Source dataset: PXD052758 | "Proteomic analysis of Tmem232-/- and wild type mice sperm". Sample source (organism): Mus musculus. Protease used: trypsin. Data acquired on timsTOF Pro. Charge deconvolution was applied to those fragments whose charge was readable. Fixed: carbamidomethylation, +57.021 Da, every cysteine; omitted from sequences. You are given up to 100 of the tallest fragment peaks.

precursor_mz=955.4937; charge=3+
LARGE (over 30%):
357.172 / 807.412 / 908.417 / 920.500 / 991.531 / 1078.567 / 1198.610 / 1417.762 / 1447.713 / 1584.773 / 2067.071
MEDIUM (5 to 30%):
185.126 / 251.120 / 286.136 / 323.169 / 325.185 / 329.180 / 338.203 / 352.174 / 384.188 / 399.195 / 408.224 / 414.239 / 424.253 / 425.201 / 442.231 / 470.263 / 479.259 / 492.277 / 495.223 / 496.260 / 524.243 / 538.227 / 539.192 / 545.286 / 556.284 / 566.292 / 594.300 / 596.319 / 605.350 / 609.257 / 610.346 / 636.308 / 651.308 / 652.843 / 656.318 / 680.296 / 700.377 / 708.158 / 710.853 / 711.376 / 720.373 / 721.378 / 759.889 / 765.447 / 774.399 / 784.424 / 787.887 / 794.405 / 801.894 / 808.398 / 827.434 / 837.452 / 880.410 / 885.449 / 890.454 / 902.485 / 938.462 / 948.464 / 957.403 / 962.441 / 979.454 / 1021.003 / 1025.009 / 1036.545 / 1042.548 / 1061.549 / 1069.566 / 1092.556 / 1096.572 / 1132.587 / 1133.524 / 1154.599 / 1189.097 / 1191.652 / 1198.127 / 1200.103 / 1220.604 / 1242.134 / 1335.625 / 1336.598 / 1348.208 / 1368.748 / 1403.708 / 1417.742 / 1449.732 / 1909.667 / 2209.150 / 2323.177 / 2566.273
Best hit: VADALAN[Deamidated]AAGHLDDLPGALSALSDLHAHK - 95%
Calculated monoisotopic mass: 2863.4464 Da
Precursor error: +4.5 ppm
Cleavages seen: 17 of 28
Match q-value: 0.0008
Stretches of unproven order: V1-D3, A6-N7, G10-D13, L15-G17, H26-K29
Ion assignments: 286.14: b3, 352.17: y6-NH3^2, 357.17: b4, 470.26: b5, 492.28: y4, 496.26: y9^2, 596.32: y11^2, 605.35: y5, 656.32: b7, 700.38: y14-NH3^2, 720.37: y6, 801.89: b17^2, 807.41: y7, 885.45: b19-NH3^2, 902.49: y8-H2O, 920.50: y8, 991.53: y9, 1021.00: b22-NH3^2, 1025.01: y20-H2O^2, 1061.55: y10-NH3, 1069.57: y21^2, 1078.57: y10, 1096.57: y22-NH3^2, 1189.10: y24-H2O^2, 1191.65: y11, 1198.13: y24^2, 1220.60: b13, 1335.63: b14, 1584.77: b17-H2O, 2067.07: y20, 2209.15: y22